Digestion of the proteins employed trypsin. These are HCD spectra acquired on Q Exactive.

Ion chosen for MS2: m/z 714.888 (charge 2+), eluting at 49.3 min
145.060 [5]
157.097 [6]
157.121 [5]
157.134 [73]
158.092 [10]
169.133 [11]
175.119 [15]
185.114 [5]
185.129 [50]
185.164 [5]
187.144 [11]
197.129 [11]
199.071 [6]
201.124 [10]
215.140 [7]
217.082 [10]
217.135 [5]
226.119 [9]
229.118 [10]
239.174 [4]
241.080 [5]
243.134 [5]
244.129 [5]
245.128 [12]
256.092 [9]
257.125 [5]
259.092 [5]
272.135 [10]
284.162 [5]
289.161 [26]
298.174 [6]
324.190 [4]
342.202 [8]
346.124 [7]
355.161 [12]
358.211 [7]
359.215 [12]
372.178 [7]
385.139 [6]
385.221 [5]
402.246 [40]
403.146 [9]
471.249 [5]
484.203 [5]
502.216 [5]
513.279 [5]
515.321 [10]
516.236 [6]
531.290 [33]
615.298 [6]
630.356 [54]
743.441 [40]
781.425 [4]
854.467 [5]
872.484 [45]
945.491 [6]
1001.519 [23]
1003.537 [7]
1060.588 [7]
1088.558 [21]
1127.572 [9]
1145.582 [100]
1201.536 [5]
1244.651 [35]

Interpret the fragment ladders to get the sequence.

The precursor appears at m/z 714.888 with charge 2+; its neutral mass is 1427.761 Da.

y series, reading in from the C-terminus, initial value water plus a proton (19.018):
y1 175.119: +156.101 = R
y 289.161: +114.042 = a mass that would fit N, or G + G
y 402.246: +113.085 = L/I
y 531.290: +129.044 = E
y 630.356: +99.066 = V
y 743.441: +113.085 = L/I
y 872.484: +129.043 = E
y 1001.519: +129.035 = E
y 1088.558: +87.039 = S
y 1145.582: +57.024 = G
y 1244.651: +99.069 = V
MH+ - last y ion: 184.12 = tentatively A + L/I, order unknown

So far the sequence reads <184.12>VGSEELVEL<114.042>R, with masses in place of the unread parts. L stands for leucine or isoleucine, which have the same mass.

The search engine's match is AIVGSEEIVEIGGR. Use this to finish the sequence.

- AI: calculated 184.121, observed 184.12
- GG: calculated 114.043, observed 114.042
Whole peptide: calculated 1427.762 Da, measured 1427.761.

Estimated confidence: 99%
Interpreted peaks:
y(11): 1145.582
a(2): 157.134
y(6): 630.356
b(2): 185.129
y(8): 872.484
y(7): 743.441
y(4): 402.246
y(12): 1244.651
y(5): 531.290
y(3): 289.161
y(9): 1001.519
y(10): 1088.558
y(1): 175.119
y(3)-NH3: 272.135
y(1)-NH3: 158.092
internal SE: 217.082
internal VE-CO: 201.124
internal VE: 229.118
y(11)-H2O: 1127.572
internal VGS-H2O: 226.119
internal GSEE: 403.146
internal EIV: 342.202
internal EI-CO: 215.140
internal SEE: 346.124
internal EEI: 372.178
internal VG: 157.097
internal SE-H2O: 199.071
internal EE: 259.092
internal EEIV: 471.249
y(5)-H2O: 513.279
internal VGS: 244.129
y(4)-NH3: 385.221
y(8)-H2O: 854.467
internal EI: 243.134
internal GS: 145.060
internal EE-H2O: 241.080
internal EIV-H2O: 324.190